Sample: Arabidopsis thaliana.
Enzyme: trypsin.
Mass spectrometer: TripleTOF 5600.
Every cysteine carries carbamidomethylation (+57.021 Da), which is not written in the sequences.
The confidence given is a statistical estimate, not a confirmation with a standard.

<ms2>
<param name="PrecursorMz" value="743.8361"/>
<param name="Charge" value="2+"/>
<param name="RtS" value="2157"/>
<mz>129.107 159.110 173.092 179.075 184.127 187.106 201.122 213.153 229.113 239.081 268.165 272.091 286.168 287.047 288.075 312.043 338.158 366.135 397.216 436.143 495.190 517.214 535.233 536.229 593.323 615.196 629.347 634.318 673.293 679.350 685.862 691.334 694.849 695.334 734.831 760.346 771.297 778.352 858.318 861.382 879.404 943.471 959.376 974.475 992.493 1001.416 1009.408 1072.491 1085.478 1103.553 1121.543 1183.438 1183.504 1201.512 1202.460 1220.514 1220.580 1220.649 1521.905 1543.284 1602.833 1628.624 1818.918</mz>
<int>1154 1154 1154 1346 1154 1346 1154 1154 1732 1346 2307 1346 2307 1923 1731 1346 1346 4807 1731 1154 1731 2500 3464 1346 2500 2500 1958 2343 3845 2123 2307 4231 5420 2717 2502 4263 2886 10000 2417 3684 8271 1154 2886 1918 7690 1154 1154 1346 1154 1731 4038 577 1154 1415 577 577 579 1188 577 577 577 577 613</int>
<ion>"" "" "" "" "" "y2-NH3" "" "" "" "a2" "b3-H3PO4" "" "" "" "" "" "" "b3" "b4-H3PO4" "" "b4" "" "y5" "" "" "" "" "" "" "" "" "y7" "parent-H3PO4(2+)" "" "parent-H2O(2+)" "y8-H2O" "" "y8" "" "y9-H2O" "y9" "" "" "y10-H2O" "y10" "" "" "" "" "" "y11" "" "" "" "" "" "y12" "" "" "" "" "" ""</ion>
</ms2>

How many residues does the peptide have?
The peptide is 14 residues long.

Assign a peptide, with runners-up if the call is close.
1) S(ph)VVELTSGVSEDGK (confident)

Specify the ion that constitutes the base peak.
m/z 778.352 corresponds to y8, i.e. the last 8 residues (SGVSEDGK), charge 1+.

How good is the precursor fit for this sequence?
The expected m/z is 743.8373, making the error -1.6 ppm.